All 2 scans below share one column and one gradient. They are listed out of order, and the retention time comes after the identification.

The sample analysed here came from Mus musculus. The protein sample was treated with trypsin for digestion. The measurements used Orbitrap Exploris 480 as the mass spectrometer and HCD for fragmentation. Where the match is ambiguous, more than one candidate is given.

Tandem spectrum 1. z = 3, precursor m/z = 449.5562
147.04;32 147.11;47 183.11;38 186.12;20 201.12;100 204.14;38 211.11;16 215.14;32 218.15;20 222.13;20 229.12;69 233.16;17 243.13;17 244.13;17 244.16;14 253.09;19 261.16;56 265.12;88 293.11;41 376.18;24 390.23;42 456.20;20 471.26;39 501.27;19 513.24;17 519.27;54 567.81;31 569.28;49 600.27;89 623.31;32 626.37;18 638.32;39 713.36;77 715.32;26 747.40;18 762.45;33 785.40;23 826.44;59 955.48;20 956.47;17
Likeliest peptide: YEVEILSHDNK
Certainty: 99%
Also possible: none found
Fragment annotation: 147.11 (y1), 183.11 (internal LS-H2O), 201.12 (internal LS), 211.11 (internal EV-H2O), 215.14 (internal EI-CO), 229.12 (internal EV), 243.13 (internal EI), 244.13 (y2-NH3), 253.09 (internal HD), 261.16 (y2), 265.12 (a2), 293.11 (b2), 376.18 (y3), 513.24 (y4), 519.27 (y9-NH3 2+), 600.27 (y5), 713.36 (y6), 747.40 (b6), 826.44 (y7), 955.48 (y8)
Recorded at 61.0 min

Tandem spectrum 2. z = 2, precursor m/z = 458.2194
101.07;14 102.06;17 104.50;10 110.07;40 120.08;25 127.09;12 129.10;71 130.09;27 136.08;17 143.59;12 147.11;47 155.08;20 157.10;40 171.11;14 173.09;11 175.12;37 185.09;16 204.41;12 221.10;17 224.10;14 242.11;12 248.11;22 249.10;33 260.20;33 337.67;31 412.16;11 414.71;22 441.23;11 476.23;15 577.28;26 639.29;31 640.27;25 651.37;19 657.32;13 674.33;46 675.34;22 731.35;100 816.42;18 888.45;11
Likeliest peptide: SPGPTWDR
Certainty: 99%
Also possible: none found
Fragment annotation: 157.10 (a2), 175.12 (y1), 185.09 (b2), 224.10 (b3-H2O), 242.11 (b3), 337.67 (y5 2+), 414.71 (y7 2+), 476.23 (y3), 577.28 (y4), 674.33 (y5), 731.35 (y6)
Recorded at 43.8 min